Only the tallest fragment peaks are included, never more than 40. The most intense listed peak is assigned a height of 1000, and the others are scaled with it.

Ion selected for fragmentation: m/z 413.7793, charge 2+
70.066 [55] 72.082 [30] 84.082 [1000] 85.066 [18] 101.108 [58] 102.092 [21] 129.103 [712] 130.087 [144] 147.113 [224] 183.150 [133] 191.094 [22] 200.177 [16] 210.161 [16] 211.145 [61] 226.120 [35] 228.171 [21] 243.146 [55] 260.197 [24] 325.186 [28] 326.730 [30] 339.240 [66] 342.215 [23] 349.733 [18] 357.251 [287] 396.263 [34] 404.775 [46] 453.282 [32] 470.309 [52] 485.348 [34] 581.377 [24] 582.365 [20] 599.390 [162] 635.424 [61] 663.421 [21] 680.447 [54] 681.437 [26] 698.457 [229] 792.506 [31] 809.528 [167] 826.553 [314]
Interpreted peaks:
84.082,K-NH3 immonium
129.103,y1-H2O
826.553,parent
357.251,y3
698.457,y6
147.113,y1
599.390,y5
130.087,y1-NH3
339.240,y3-H2O
211.145,b2-NH3
101.108,a1
70.066,P immonium
680.447,b6
470.309,b4
404.775,parent-H2O²⁺
485.348,y4
453.282,b4-NH3
72.082,V immonium
325.186,b3-NH3
681.437,y6-NH3
260.197,y2
342.215,b3
228.171,b2
663.421,b6-NH3
582.365,y5-NH3
349.733,y6²⁺
200.177,a2
210.161,b2-H2O
Leading candidate: KVNKPLK
Probability: 99%
Chemical formula: C38H71N11O9 | Calculated monoisotopic mass: 825.5436 Da | Mass error: +0.5 ppm | Bonds covered: 6 of 6 | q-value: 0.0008 | Observed mass: 825.544 Da | Order not fixed by the main ion series: none

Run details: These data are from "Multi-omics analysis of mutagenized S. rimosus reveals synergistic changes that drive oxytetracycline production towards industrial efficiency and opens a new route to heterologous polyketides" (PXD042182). Biological source: Streptomyces rimosus subsp. rimosus. Enzyme: trypsin. Instrument for these spectra: Q Exactive HF. Peaks come from MaxQuant's processed lists, in which most multiply charged fragments are given as 1+.